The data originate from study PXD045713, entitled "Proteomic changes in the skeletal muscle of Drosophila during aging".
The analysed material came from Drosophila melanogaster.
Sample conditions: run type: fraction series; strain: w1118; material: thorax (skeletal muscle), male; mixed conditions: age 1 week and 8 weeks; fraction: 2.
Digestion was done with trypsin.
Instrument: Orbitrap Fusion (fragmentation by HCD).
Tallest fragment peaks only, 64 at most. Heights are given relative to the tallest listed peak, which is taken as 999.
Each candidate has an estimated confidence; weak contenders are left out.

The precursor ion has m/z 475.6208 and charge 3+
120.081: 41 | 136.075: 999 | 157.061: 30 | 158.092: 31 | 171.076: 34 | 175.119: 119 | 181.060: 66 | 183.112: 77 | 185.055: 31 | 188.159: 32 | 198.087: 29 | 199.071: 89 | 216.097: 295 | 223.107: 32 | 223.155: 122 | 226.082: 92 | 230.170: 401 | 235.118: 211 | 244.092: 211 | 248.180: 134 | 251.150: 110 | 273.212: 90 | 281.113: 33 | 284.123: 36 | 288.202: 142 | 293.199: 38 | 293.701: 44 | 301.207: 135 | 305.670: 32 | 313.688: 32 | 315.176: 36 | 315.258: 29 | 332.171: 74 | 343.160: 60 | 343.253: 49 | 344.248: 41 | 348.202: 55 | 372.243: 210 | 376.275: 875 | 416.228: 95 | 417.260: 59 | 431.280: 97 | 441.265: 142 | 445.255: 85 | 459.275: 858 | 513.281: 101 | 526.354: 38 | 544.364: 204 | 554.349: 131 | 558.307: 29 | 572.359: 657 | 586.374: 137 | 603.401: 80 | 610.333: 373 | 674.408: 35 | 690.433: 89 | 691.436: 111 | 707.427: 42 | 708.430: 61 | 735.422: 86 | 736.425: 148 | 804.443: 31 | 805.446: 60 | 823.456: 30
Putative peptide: (+229.16)-AASLYSQVK(+229.16), probability 99%
Modified residues: a TMT 6/10/11-plex tag on the N-terminus and a TMT 6/10/11-plex tag on K9
Bonds covered: 7 of 8
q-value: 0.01
Fragment assignments:
136.075,imm. Y
376.275,y_1+
459.275,b_3+
572.359,b_4+
230.170,tag ion
216.097,internal SQ
372.243,b_2+
544.364,a_4+
441.265,b_3-H2O+
586.374,y_3-NH3+
301.207,b_1+
554.349,b_4-H2O+
431.280,a_3+
273.212,a_1+
690.433,y_4+
735.422,b_5+
603.401,y_3+
707.427,a_5+
344.248,a_2+
804.443,b_6-H2O+
198.087,internal SQ-H2O